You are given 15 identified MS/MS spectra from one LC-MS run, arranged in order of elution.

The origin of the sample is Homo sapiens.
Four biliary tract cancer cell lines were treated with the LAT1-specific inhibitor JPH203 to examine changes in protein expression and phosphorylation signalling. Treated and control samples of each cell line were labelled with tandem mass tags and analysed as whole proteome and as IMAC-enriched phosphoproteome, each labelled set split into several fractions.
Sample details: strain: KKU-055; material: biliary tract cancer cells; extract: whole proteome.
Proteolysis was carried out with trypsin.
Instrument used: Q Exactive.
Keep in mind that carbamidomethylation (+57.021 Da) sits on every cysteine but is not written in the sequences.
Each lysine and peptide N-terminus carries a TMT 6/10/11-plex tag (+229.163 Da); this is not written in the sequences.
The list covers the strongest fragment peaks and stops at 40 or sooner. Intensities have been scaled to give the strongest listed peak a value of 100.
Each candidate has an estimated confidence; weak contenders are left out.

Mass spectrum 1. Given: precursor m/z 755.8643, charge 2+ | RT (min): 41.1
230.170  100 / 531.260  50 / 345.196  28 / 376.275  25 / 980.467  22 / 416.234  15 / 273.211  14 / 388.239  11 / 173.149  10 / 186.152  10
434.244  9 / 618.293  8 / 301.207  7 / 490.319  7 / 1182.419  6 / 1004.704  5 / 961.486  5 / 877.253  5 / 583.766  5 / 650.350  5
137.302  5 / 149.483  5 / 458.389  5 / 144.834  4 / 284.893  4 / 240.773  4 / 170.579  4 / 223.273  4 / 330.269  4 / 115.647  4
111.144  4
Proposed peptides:
* DAN(+0.98)SENCNK - 0.99
Peak identities: [(230.170, "intact tag"), (531.260, "b(3)"), (345.196, "b(1)"), (376.275, "y(1)"), (980.467, "y(6)"), (416.234, "b(2)"), (388.239, "a(2)"), (618.293, "b(4)"), (490.319, "y(2)"), (583.766, "y(8)++"), (650.350, "y(3)")]

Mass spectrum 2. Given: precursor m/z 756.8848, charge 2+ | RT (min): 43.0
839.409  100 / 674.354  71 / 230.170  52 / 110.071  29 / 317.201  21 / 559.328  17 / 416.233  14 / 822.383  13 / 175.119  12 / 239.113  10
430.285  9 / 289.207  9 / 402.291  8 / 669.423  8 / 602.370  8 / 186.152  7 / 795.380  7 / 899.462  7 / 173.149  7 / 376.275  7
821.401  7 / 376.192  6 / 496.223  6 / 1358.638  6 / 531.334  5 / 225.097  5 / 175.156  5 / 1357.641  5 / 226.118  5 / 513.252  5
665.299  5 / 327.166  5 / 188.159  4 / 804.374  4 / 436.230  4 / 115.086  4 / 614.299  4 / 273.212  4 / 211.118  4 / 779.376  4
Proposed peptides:
* SLEDPQTHSNR - 0.99
Specificity: one end was not made by the enzyme
Peak identities: [(839.409, "y(7)"), (674.354, "b(4)"), (230.170, "intact tag"), (110.071, "immonium H"), (317.201, "b(1)"), (559.328, "b(3)"), (822.383, "y(7)-NH3"), (175.119, "y(1)"), (239.113, "internal TH"), (430.285, "b(2)"), (289.207, "a(1)"), (402.291, "a(2)"), (899.462, "b(6)"), (821.401, "y(7)-H2O"), (376.192, "y(3)"), (496.223, "y(4)-NH3"), (531.334, "a(3)"), (225.097, "internal HS"), (226.118, "internal PQ"), (513.252, "y(4)"), (665.299, "internal PQTHSN"), (327.166, "internal PQT"), (614.299, "y(5)"), (211.118, "internal TH-CO")]

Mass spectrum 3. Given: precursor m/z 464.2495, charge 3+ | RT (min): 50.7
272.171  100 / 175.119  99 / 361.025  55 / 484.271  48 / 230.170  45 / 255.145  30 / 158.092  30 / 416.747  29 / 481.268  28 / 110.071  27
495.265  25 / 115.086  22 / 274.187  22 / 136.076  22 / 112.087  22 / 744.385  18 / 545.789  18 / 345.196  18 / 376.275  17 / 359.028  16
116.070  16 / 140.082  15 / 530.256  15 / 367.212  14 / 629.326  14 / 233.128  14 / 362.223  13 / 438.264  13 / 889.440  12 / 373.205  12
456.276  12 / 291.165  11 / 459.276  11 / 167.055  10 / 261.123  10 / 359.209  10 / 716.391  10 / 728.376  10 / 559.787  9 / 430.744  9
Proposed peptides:
* DRPYVEEPR isolated at M+1 - 0.99
Peak identities: [(272.171, "y(2)"), (175.119, "y(1)"), (484.271, "b(2)-NH3"), (230.170, "intact tag"), (255.145, "y(2)-NH3"), (158.092, "y(1)-NH3"), (495.265, "b(6)++"), (136.076, "immonium Y"), (112.087, "immonium R-NH3"), (744.385, "b(4)-NH3"), (345.196, "b(1)"), (530.256, "y(4)"), (629.326, "y(5)"), (233.128, "internal PY-CO"), (889.440, "y(7)"), (291.165, "b(3)-NH3++"), (261.123, "internal PY"), (559.787, "b(7)++"), (430.744, "b(5)++")]

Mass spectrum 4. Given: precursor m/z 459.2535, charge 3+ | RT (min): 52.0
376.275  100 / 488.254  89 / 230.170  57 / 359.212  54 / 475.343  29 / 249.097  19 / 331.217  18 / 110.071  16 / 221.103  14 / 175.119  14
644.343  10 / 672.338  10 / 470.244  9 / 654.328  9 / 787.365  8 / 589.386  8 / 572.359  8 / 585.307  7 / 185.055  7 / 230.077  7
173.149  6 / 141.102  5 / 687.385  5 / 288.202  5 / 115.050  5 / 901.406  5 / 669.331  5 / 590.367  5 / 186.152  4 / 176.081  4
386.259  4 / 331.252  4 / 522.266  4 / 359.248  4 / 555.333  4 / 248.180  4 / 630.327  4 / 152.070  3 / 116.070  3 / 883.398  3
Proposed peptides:
* EEPSN(+0.98)NVK - 0.95
Peak identities: [(376.275, "y(1)"), (488.254, "b(2)"), (230.170, "intact tag"), (359.212, "b(1)"), (475.343, "y(2)"), (331.217, "a(1)"), (644.343, "a(4)"), (672.338, "b(4)"), (470.244, "b(2)-H2O"), (654.328, "b(4)-H2O"), (787.365, "b(5)"), (589.386, "y(3)"), (572.359, "y(3)-NH3"), (585.307, "b(3)"), (230.077, "internal N(+0.98)N"), (687.385, "y(4)-NH3"), (901.406, "b(6)"), (359.248, "y(1)-NH3"), (883.398, "b(6)-H2O")]

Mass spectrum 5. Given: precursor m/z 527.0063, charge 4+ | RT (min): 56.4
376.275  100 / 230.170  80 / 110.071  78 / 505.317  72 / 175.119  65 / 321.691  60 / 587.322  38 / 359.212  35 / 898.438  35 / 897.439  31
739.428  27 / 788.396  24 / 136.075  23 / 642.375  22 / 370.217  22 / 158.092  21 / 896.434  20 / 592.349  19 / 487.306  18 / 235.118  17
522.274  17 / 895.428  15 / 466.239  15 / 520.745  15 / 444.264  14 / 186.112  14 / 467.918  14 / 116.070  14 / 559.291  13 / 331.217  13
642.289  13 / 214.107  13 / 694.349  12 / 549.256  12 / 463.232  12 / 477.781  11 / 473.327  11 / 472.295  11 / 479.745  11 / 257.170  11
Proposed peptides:
* ELN(+0.98)SNHDGADETSEK - 0.95
Peak identities: [(376.275, "y(1)"), (230.170, "intact tag"), (110.071, "immonium H"), (505.317, "y(2)"), (587.322, "b(3)"), (359.212, "b(1)"), (788.396, "b(5)"), (592.349, "y(3)"), (487.306, "y(2)-H2O"), (520.745, "b(7)++"), (331.217, "a(1)"), (642.289, "b(10)++"), (549.256, "b(8)++"), (463.232, "b(6)++"), (472.295, "b(2)")]

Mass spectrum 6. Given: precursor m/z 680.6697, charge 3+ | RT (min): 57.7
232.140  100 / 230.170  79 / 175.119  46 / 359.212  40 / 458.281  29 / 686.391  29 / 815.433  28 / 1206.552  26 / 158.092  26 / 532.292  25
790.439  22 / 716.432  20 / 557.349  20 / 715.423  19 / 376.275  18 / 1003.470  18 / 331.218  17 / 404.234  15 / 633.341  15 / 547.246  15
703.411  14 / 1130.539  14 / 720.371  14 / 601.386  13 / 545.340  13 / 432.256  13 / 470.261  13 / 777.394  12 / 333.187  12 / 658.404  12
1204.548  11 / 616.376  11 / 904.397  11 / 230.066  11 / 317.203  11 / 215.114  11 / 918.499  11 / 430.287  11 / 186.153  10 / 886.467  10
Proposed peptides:
* SSQTSGTN(+0.98)EQSSAIVSAR - 0.90
Peak identities: [(230.170, "intact tag"), (175.119, "y(1)"), (158.092, "y(1)-NH3"), (532.292, "b(3)"), (790.439, "y(8)"), (404.234, "b(2)"), (633.341, "b(4)"), (703.411, "y(7)"), (720.371, "b(5)"), (545.340, "y(5)"), (432.256, "y(4)"), (777.394, "b(6)"), (333.187, "y(3)"), (616.376, "y(6)"), (317.203, "b(1)"), (918.499, "y(9)")]

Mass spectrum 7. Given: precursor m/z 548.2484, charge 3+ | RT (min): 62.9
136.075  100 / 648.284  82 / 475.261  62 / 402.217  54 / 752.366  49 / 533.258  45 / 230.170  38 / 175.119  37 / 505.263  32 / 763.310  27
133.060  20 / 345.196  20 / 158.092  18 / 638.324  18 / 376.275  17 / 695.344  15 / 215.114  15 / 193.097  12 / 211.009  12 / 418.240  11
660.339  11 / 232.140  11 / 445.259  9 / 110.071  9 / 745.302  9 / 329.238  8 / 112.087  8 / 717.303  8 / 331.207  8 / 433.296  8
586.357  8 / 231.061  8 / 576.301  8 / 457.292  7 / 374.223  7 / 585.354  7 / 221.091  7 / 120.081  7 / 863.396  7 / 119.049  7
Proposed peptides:
* DGMDN(+0.98)QGGYGSVGR - 0.99
Peak identities: [(136.075, "immonium Y"), (648.284, "b(4)"), (475.261, "y(5)"), (402.217, "b(2)"), (752.366, "y(8)"), (533.258, "b(3)"), (230.170, "intact tag"), (175.119, "y(1)"), (505.263, "a(3)"), (763.310, "b(5)"), (345.196, "b(1)"), (158.092, "y(1)-NH3"), (638.324, "y(6)"), (695.344, "y(7)"), (215.114, "y(2)-NH3"), (193.097, "internal GY-CO"), (418.240, "y(4)"), (232.140, "y(2)"), (745.302, "b(5)-H2O"), (112.087, "immonium R-NH3"), (331.207, "y(3)"), (231.061, "internal DN(+0.98)"), (374.223, "a(2)"), (221.091, "internal GY"), (863.396, "y(9)-NH3")]

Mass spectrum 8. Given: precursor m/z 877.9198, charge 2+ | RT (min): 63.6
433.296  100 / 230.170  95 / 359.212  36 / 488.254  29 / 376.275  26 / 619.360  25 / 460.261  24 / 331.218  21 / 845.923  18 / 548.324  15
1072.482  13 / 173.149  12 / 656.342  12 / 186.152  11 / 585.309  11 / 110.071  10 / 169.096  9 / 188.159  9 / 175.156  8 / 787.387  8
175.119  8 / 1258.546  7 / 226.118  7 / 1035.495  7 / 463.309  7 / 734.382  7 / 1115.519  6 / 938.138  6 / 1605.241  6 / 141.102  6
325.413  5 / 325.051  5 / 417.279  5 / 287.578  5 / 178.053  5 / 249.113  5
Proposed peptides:
* EEPAMSM(+15.99)DAN(+0.98)GK - 0.90
* EEPAM(+15.99)SMDAN(+0.98)GK - 0.10
Peak identities, taking the likeliest candidate: [(433.296, "y(2)"), (230.170, "intact tag"), (359.212, "b(1)"), (488.254, "b(2)"), (376.275, "y(1)"), (619.360, "y(4)"), (460.261, "a(2)"), (331.218, "a(1)"), (845.923, "precursor-CH4SO++"), (548.324, "y(3)"), (1072.482, "b(8)-CH4SO"), (656.342, "b(4)"), (585.309, "b(3)"), (169.096, "internal PA"), (787.387, "b(5)"), (1258.546, "b(10)-CH4SO"), (1035.495, "y(8)-CH4SO"), (734.382, "y(5)"), (141.102, "internal PA-CO")]

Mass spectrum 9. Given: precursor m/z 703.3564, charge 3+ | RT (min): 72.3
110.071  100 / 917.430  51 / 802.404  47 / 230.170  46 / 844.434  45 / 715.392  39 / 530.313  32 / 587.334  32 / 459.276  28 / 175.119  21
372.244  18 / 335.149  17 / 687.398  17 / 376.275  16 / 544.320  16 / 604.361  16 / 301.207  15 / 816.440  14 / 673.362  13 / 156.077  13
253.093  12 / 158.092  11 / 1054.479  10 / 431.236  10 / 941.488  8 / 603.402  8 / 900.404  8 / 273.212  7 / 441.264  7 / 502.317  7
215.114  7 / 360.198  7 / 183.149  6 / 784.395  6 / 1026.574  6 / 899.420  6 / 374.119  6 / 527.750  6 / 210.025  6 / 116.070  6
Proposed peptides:
* AASAGQEPLHN(+0.98)EELAGAGR - 0.99
Peak identities: [(110.071, "immonium H"), (917.430, "y(9)"), (802.404, "y(8)"), (230.170, "intact tag"), (844.434, "b(7)"), (715.392, "b(6)"), (530.313, "b(4)"), (587.334, "b(5)"), (459.276, "b(3)"), (175.119, "y(1)"), (372.244, "b(2)"), (687.398, "a(6)"), (544.320, "y(6)"), (301.207, "b(1)"), (816.440, "a(7)"), (673.362, "y(7)"), (253.093, "internal HN(+0.98)"), (158.092, "y(1)-NH3"), (431.236, "y(5)"), (941.488, "b(8)"), (900.404, "y(9)-NH3"), (273.212, "a(1)"), (441.264, "b(3)-H2O"), (502.317, "a(4)"), (215.114, "y(2)-NH3"), (360.198, "y(4)"), (784.395, "y(8)-H2O"), (899.420, "y(9)-H2O"), (374.119, "internal N(+0.98)EE"), (527.750, "y(10)++")]

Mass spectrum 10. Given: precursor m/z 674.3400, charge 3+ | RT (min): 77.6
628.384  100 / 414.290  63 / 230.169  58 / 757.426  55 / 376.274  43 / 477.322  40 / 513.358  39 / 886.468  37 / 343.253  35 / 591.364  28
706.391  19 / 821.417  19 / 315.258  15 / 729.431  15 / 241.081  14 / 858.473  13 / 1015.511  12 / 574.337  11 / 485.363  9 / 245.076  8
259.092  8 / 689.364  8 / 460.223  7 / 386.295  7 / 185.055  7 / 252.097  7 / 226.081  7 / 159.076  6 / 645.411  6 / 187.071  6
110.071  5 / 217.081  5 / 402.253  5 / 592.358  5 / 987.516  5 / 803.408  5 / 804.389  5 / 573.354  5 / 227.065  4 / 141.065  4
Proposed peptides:
* LAVDEEENADN(+0.98)NTK - 0.95
Peak identities: [(628.384, "b(4)"), (414.290, "b(2)"), (230.169, "intact tag"), (757.426, "b(5)"), (376.274, "y(1)"), (477.322, "y(2)"), (513.358, "b(3)"), (886.468, "b(6)"), (343.253, "b(1)"), (591.364, "y(3)"), (706.391, "y(4)"), (821.417, "y(5)"), (315.258, "a(1)"), (729.431, "a(5)"), (241.081, "internal EE-H2O"), (858.473, "a(6)"), (1015.511, "b(7)"), (574.337, "y(3)-NH3"), (485.363, "a(3)"), (245.076, "internal DE"), (259.092, "internal EE"), (689.364, "y(4)-NH3"), (386.295, "a(2)"), (159.076, "internal AD-CO"), (187.071, "internal AD"), (217.081, "internal DE-CO"), (987.516, "a(7)"), (803.408, "y(5)-H2O"), (804.389, "y(5)-NH3"), (573.354, "y(3)-H2O"), (227.065, "internal DE-H2O")]

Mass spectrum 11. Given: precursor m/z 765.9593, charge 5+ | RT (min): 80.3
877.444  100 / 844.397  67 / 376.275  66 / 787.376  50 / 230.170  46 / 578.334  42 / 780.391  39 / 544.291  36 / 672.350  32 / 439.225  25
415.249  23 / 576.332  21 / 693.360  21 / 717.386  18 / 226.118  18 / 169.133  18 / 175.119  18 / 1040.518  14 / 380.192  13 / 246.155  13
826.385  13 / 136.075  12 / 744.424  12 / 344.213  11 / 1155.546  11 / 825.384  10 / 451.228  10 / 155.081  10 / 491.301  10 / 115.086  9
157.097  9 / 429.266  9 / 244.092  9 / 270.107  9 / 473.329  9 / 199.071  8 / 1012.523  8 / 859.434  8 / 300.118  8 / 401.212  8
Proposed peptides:
* NAEQN(+0.98)GPVDGQGDNPGPQAAEQGTDTAVPSDSDK - 0.90
Peak identities: [(877.444, "y(6)"), (844.397, "b(6)"), (376.275, "y(1)"), (787.376, "b(5)"), (230.170, "intact tag"), (578.334, "y(3)"), (780.391, "y(5)"), (544.291, "b(3)"), (672.350, "b(4)"), (439.225, "y(6)++"), (415.249, "b(2)"), (693.360, "y(4)"), (226.118, "internal PQ"), (1040.518, "b(8)"), (380.192, "internal PGPQ"), (246.155, "y(2)++"), (826.385, "b(6)-H2O"), (344.213, "b(1)"), (1155.546, "b(9)"), (451.228, "internal PGPQA"), (155.081, "internal GP"), (491.301, "y(2)"), (244.092, "internal QN(+0.98)"), (270.107, "internal N(+0.98)GP"), (1012.523, "a(8)"), (859.434, "y(6)-H2O"), (300.118, "internal PSD")]

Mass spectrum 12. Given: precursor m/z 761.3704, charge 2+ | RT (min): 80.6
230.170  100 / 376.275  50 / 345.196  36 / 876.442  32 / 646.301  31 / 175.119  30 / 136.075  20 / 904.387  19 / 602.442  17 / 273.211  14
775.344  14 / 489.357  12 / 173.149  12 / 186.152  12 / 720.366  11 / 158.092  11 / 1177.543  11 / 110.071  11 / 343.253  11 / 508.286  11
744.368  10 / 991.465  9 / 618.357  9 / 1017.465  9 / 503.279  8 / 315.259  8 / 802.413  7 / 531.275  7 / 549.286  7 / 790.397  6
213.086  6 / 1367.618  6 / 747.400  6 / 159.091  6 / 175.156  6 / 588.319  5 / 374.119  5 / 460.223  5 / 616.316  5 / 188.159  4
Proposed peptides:
* DWN(+0.98)EELQTTR - 0.99
Peak identities: [(230.170, "intact tag"), (345.196, "b(1)"), (876.442, "y(7)"), (646.301, "b(3)"), (175.119, "y(1)"), (904.387, "b(5)"), (775.344, "b(4)"), (158.092, "y(1)-NH3"), (1177.543, "y(9)"), (991.465, "y(8)"), (618.357, "y(5)"), (1017.465, "b(6)"), (503.279, "a(2)"), (531.275, "b(2)"), (747.400, "y(6)"), (159.091, "immonium W"), (374.119, "internal N(+0.98)EE")]

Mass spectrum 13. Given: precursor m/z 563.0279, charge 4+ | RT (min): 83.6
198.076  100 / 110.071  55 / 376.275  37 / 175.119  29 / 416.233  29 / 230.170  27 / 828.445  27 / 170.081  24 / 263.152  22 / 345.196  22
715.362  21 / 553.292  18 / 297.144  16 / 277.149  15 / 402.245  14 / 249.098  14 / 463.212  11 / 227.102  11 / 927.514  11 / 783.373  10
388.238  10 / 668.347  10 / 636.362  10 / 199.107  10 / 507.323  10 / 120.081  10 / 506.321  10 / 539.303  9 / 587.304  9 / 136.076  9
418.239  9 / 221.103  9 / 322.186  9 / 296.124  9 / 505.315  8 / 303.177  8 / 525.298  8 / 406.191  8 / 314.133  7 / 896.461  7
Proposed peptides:
* DAHEENPESILDEHVQR isolated at M+2 - 0.99
Peak identities: [(110.071, "immonium H"), (175.119, "y(1)"), (416.233, "b(2)"), (230.170, "intact tag"), (345.196, "b(1)"), (553.292, "b(3)"), (277.149, "b(3)++"), (402.245, "y(3)"), (463.212, "b(6)++"), (783.373, "y(6)"), (388.238, "a(2)"), (668.347, "y(5)"), (539.303, "y(4)"), (296.124, "internal PES-H2O"), (303.177, "y(2)"), (525.298, "a(3)"), (406.191, "b(5)++"), (314.133, "internal PES"), (896.461, "y(7)")]

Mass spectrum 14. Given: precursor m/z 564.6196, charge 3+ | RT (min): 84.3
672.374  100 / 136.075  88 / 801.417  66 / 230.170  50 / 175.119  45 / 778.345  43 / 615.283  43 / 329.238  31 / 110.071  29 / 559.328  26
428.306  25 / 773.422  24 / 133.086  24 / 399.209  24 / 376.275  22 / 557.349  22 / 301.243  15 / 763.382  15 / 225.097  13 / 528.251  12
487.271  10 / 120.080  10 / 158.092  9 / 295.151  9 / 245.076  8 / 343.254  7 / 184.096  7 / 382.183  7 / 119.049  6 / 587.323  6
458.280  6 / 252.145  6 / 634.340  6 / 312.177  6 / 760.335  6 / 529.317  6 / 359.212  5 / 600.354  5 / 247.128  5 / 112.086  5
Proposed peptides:
* VVEN(+0.98)EIYSESHR - 0.99
Peak identities: [(672.374, "b(4)"), (136.075, "immonium Y"), (801.417, "b(5)"), (230.170, "intact tag"), (175.119, "y(1)"), (778.345, "y(6)"), (615.283, "y(5)"), (329.238, "b(1)"), (110.071, "immonium H"), (428.306, "b(2)"), (773.422, "a(5)"), (399.209, "y(3)"), (557.349, "b(3)"), (301.243, "a(1)"), (225.097, "internal SH"), (528.251, "y(4)"), (158.092, "y(1)-NH3"), (295.151, "y(2)-NH3"), (245.076, "internal EN(+0.98)"), (382.183, "y(3)-NH3"), (312.177, "y(2)"), (760.335, "y(6)-H2O"), (112.086, "immonium R-NH3")]

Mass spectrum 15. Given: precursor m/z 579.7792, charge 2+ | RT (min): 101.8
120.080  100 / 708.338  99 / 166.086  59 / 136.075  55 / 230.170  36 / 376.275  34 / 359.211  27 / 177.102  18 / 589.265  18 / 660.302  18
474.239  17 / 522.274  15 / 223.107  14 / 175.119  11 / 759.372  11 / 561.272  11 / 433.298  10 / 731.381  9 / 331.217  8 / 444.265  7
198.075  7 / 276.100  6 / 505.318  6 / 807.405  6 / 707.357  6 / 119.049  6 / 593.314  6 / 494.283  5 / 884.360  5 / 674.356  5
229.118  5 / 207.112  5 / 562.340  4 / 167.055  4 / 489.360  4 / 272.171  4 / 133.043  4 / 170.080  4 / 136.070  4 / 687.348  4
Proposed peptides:
* Q(+0.98)YADVEGF - 0.99
Peak identities: [(120.080, "immonium F"), (708.338, "b(4)"), (166.086, "y(1)"), (136.075, "immonium Y"), (230.170, "intact tag"), (359.211, "b(1)"), (522.274, "b(2)"), (223.107, "y(2)"), (331.217, "a(1)"), (807.405, "b(5)"), (593.314, "b(3)"), (494.283, "a(2)"), (229.118, "internal VE")]